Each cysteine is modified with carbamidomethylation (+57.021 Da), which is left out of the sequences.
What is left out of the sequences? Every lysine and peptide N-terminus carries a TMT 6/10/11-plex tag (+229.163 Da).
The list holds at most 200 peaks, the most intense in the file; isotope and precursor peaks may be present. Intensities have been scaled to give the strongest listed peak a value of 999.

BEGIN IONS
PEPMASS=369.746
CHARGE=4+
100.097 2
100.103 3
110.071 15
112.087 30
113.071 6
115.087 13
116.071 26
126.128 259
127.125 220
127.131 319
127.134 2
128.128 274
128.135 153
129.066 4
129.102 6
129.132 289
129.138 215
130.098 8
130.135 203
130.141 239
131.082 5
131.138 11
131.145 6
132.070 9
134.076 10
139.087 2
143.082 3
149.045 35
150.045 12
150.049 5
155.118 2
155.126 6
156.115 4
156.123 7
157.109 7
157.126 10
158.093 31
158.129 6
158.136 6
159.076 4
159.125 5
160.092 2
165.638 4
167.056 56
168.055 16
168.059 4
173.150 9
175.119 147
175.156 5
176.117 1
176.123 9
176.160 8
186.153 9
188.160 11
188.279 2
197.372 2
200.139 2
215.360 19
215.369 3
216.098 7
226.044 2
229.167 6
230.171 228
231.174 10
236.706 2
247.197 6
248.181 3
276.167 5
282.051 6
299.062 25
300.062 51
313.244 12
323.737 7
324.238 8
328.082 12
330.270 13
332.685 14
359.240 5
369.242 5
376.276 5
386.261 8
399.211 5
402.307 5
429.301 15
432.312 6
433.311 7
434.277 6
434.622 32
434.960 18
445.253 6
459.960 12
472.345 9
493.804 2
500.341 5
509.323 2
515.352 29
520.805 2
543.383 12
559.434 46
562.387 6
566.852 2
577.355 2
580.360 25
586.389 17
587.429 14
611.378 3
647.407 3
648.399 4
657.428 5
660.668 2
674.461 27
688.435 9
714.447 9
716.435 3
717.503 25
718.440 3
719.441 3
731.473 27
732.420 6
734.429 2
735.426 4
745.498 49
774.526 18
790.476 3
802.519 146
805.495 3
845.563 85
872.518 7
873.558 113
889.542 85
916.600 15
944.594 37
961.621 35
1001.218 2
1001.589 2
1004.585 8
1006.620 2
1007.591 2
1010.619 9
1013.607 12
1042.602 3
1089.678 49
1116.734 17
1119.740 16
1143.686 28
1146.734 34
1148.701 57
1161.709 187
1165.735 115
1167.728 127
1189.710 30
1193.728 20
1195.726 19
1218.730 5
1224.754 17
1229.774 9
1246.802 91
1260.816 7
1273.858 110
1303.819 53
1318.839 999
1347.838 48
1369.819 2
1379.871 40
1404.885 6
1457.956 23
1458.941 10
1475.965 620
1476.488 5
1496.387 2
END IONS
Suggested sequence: KSAGAAKR [99%]
Modified residues: only the fixed ones | Elemental formula: C56[13C]12H121N16[15N]3O16 | Bonds covered: 7 of 7 | Organism: Homo sapiens | Precursor neutral mass: 1474.955 Da
What each peak is:
  1475.965 prec
  127.131 reporter
  129.132 reporter
  128.128 reporter
  126.128 reporter
  130.141 reporter
  230.171 tag ion
  127.125 reporter
  129.138 reporter
  130.135 reporter
  128.135 reporter
  175.119 y1
  802.519 b4
  873.558 b5
  889.542 y7
  845.563 a5
  745.498 b3
  559.434 a1
  944.594 b6
  434.622 b7+++
  158.093 y1-NH3
  112.087 imm R-NH3
  515.352 y2-NH3
  674.461 b2
  731.473 y5
  717.503 a3
  774.526 a4
  434.960 b7+++ 13C
  586.389 y3-NH3
  916.600 a6
  587.429 b1
  131.138 reporter
  231.174 tag ion 13C
  176.123 y1 13C
  714.447 y5-NH3
  157.109 y1-H2O
  872.518 y7-NH3
  131.145 reporter
  127.134 reporter

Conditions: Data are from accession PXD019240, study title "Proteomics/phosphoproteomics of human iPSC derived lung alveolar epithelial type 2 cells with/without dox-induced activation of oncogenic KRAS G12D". Sample organism: Homo sapiens. Conditions of this sample: strain: iPSC line with NKX2-1 GFP and SFTPC tdTomato reporters; material: iPSC-derived alveolar epithelial type 2 cells; genotype: doxycycline-inducible KRAS G12D in AAVS1; extract: whole proteome; tmt mix: doxycycline vs vehicle. Digested with trypsin. The data come from Q Exactive HF-X. Fragment m/z values are singly charged equivalents where a charge could be assigned, and as recorded otherwise.